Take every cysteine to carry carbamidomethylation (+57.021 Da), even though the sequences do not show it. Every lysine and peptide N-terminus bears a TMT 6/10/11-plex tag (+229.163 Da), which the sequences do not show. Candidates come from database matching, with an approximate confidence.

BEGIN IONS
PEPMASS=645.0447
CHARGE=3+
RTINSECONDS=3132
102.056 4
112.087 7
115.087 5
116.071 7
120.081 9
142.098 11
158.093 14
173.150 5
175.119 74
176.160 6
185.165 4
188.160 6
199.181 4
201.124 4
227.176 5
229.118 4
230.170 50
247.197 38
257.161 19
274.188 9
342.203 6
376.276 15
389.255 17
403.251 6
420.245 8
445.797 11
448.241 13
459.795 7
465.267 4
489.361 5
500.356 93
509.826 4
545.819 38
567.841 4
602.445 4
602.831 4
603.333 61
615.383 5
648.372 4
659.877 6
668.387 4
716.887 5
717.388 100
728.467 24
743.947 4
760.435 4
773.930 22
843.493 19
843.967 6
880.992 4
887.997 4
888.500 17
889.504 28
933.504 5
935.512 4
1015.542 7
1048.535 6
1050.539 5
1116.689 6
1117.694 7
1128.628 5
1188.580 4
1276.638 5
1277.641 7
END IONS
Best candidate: W(diox)KLGDDIDLIVR - very likely
Molecular formula: C82[13C]8H147N19[15N]2O25; Precursor mass error: +1.9 ppm; Explained intensity: 68%; Bonds covered: 10 of 11; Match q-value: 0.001; Taxon: Mus musculus; Measured neutral mass: 1932.112 Da
Peak labels: {"112.087": "imm. R-NH3", "158.093": "y1-NH3", "175.119": "y1", "199.181": "internal LI-CO", "201.124": "internal DI-CO", "227.176": "internal LI", "229.118": "internal DI", "230.170": "intact tag", "257.161": "y2-NH3", "274.188": "y2", "342.203": "internal IDL", "403.251": "b2++", "420.245": "a1", "448.241": "b1", "459.795": "b3++", "500.356": "y4", "545.819": "b5++", "603.333": "b6++", "615.383": "y5", "659.877": "b7++", "717.388": "b8++", "728.467": "y6", "773.930": "b9++", "843.493": "y7", "1015.542": "y9", "1128.628": "y10"}

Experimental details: The sample was obtained from Mus musculus. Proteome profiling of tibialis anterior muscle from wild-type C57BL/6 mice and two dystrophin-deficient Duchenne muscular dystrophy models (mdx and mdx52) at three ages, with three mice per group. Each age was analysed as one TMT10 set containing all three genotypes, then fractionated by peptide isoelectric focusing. Conditions of this sample: strain: C57BL/6 background; material: tibialis anterior muscle; health: mixed: healthy and Duchenne muscular dystrophy models; multiplexed genotypes: wild type, mdx, mdx52 (3 mice each); fraction: IEF fraction 47. Enzyme used for proteolysis: trypsin. Instrument used: Q Exactive. Fragmentation used: HCD.